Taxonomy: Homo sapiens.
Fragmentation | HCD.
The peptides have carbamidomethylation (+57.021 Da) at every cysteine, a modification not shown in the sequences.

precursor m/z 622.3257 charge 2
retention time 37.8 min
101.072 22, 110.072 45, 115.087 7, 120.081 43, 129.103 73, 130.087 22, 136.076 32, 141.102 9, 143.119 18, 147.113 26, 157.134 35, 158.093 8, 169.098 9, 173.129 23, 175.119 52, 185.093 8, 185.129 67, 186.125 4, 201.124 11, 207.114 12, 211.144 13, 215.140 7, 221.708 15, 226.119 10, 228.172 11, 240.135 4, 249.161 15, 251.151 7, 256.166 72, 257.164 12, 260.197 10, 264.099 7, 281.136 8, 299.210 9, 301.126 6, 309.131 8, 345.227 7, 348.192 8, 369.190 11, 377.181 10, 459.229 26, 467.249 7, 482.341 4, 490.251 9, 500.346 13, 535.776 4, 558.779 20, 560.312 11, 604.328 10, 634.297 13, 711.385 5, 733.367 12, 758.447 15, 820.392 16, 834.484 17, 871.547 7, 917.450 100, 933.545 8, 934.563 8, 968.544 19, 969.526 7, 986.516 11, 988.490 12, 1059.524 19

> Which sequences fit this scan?
LAAAPSVCEAVR
ID confidence: 99%

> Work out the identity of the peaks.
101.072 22 [none], 110.072 45 [none], 115.087 7 [none], 120.081 43 [none], 129.103 73 [none], 130.087 22 [none], 136.076 32 [none], 141.102 9 [internal-AP-28], 143.119 18 [none], 147.113 26 [none], 157.134 35 [a2], 158.093 8 [y1-17], 169.098 9 [internal-AP], 173.129 23 [none], 175.119 52 [y1], 185.093 8 [internal-PS], 185.129 67 [b2], 186.125 4 [none], 201.124 11 [none], 207.114 12 [none], 211.144 13 [none], 215.140 7 [none], 221.708 15 [none], 226.119 10 [none], 228.172 11 [a3], 240.135 4 [internal-AAP], 249.161 15 [none], 251.151 7 [none], 256.166 72 [b3], 257.164 12 [y2-17], 260.197 10 [none], 264.099 7 [none], 281.136 8 [none], 299.210 9 [none], 301.126 6 [none], 309.131 8 [none], 345.227 7 [y3], 348.192 8 [none], 369.190 11 [none], 377.181 10 [none], 459.229 26 [y8^2], 467.249 7 [none], 482.341 4 [none], 490.251 9 [none], 500.346 13 [none], 535.776 4 [none], 558.779 20 [none], 560.312 11 [none], 604.328 10 [none], 634.297 13 [y5], 711.385 5 [none], 733.367 12 [y6], 758.447 15 [none], 820.392 16 [y7], 834.484 17 [none], 871.547 7 [none], 917.450 100 [y8], 933.545 8 [none], 934.563 8 [none], 968.544 19 [none], 969.526 7 [none], 986.516 11 [none], 988.490 12 [y9], 1059.524 19 [y10]

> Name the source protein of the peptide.
Glucokinase regulatory protein (GCKR, Q14397), residues 591 to 602.

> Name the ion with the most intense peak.
m/z 917.450 is assigned as y8, that is, the last 8 residues (PSVCEAVR), charge 1+.

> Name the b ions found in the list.
b2 and b3.